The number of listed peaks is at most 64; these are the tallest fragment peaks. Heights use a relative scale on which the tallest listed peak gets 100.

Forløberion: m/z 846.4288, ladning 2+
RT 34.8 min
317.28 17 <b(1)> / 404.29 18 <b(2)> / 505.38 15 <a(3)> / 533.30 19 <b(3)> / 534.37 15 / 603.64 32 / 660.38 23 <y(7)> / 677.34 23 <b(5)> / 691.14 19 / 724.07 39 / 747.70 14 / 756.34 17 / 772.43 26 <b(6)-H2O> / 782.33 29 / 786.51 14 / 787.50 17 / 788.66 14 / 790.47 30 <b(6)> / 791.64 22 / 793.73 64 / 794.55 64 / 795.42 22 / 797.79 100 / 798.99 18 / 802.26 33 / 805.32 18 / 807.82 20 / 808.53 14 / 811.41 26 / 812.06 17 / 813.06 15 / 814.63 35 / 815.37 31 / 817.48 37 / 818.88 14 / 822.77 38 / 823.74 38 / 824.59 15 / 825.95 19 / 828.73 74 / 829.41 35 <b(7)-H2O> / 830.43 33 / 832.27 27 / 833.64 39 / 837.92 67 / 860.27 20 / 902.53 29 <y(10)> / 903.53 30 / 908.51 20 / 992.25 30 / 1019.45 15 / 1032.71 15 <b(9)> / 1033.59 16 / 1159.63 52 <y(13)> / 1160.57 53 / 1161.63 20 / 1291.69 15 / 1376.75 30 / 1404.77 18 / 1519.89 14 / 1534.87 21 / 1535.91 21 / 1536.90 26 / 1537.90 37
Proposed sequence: (+229.16)-SSEGSLGGQNSGIGGR - 0.90
PTMs: a TMT 6/10/11-plex tag on the N-terminus | Calculated monoisotopic mass: 1690.8437 Da | Error: -0.4 ppm | Bonds covered: 6 of 15 | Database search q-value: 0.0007 | Protein match: LIM domain-containing protein 1 (LIMD1, Q9UGP4) | Location: 239-254 | Taxon: Homo sapiens | Precursor neutral mass: 1690.843 Da

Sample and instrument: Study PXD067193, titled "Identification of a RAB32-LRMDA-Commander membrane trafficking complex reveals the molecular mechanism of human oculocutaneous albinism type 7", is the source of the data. The sample analysed here came from Homo sapiens. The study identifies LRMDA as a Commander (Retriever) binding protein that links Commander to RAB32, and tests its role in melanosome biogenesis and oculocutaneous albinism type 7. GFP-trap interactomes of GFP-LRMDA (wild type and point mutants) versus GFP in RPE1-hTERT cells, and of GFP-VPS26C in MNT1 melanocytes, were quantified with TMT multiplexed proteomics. Sample details: material: GFP-trap pulldown from cultured cells; treatment: GFP-trap pull-down; method: TMT 10plex, high-pH fractionated, SPS-MS3, Proteome Discoverer result file. enzyme=trypsin. For these spectra the fragmentation method was CID. Fragments were measured at unit resolution, so match them within 0.5 m/z.